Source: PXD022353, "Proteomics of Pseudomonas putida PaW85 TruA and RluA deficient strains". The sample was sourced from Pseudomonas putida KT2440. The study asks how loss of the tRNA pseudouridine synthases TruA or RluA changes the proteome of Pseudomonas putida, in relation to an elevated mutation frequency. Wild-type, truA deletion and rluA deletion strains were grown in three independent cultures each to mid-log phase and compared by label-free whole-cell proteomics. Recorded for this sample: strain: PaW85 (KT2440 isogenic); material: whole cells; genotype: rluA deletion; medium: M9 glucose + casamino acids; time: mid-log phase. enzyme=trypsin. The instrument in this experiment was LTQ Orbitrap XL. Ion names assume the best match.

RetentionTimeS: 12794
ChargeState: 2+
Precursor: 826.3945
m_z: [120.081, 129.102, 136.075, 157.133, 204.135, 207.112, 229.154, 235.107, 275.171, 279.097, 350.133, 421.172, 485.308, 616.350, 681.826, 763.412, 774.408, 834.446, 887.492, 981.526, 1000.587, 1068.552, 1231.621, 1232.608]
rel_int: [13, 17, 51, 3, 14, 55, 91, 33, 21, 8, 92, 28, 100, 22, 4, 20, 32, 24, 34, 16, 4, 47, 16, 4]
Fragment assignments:
mz,ion
120.081,Imm-F
129.102,y1-H2O
136.075,Imm-Y
204.135,y2
207.112,a2
235.107,b2
275.171,y3
279.097,YD internal
350.133,b3
421.172,b4
485.308,y5
616.350,y6
763.412,y7
834.446,y8
981.526,y9
1068.552,y10
1231.621,y11
Ranking:
1. AYDAYSFAFMPLAGK: 0.99
Cleavages seen: 11 of 14
From protein: Ubiquinone/menaquinone biosynthesis C-methyltransferase UbiE (ubiE, Q88D17)
Precursor neutral mass: 1650.774 Da